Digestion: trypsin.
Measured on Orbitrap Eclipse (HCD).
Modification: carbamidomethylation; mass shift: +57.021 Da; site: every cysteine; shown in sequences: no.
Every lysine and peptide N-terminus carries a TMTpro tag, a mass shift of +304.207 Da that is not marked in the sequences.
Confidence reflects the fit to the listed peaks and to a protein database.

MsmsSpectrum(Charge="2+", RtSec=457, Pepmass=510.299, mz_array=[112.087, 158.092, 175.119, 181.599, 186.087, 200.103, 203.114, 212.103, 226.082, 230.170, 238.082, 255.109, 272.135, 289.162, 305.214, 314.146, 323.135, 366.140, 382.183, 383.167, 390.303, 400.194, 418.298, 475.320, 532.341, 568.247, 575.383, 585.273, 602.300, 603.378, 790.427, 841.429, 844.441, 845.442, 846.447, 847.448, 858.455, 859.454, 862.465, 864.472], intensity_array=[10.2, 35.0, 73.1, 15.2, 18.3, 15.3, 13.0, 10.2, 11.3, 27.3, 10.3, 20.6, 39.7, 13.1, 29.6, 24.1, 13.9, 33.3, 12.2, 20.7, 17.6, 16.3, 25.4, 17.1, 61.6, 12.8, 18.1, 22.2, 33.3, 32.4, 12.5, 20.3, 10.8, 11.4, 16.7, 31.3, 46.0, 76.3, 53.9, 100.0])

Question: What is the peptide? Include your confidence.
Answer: IGGAQNR (confidence 99%)

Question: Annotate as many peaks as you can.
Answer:
112.087,immonium R-17
158.092,y1-17
175.119,y1
186.087,GGA internal
272.135,y2-17
289.162,y2
305.214,whole tag
314.146,AQN internal
390.303,a1
400.194,y3-17
418.298,b1
475.320,b2
532.341,b3
575.383,a4
585.273,y6-17
602.300,y6
603.378,b4

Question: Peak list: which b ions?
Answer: b1, b2, b3 and b4.

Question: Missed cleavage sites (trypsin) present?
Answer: It has none.

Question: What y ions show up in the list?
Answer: y1, y2 and y6.

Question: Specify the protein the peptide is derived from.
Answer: Macrophage migration inhibitory factor (Mif, P34884), residues 68 to 74.